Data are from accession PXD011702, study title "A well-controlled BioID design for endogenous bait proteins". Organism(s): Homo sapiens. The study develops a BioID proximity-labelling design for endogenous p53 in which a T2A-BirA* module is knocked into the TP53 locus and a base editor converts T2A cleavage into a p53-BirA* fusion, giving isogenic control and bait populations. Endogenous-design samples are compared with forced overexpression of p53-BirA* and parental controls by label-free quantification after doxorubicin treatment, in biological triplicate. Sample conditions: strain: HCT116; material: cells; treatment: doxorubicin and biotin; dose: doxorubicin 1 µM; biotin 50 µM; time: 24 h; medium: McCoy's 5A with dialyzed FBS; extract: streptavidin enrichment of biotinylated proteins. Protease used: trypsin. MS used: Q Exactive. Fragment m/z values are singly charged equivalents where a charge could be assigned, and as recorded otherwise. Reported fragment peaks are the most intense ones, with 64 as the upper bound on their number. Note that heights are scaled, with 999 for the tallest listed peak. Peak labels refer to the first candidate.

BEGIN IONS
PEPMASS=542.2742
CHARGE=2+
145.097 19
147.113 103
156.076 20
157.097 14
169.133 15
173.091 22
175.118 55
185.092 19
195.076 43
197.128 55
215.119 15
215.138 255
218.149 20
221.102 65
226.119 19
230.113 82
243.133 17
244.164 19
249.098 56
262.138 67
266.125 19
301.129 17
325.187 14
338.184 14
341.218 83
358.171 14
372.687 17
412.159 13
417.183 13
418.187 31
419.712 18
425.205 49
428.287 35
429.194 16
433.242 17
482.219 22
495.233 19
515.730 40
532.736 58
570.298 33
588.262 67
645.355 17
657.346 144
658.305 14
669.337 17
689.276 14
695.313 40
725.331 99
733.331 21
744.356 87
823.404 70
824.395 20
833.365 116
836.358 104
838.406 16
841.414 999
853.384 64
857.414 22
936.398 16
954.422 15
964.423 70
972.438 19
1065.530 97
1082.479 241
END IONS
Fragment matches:
147.11 → y1
218.15 → y2
433.24 → y4
570.30 → y5
744.36 → y7
372.69 → y7^2
841.41 → y8
243.13 → b2
823.40 → y8-18
824.40 → y8-17
215.14 → a2
157.10 → internal-PS-28
185.09 → internal-PS
Interpretation: ELPSSHTNAK (firm, 99%)
Monoisotopic mass: 1082.5356 Da; Mass error: -1.7 ppm; Explained intensity: 43%; Bonds covered: 6 of 9; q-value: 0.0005; From protein: FAST kinase domain-containing protein 2, mitochondrial (FASTKD2, Q9NYY8); Residues: 568-577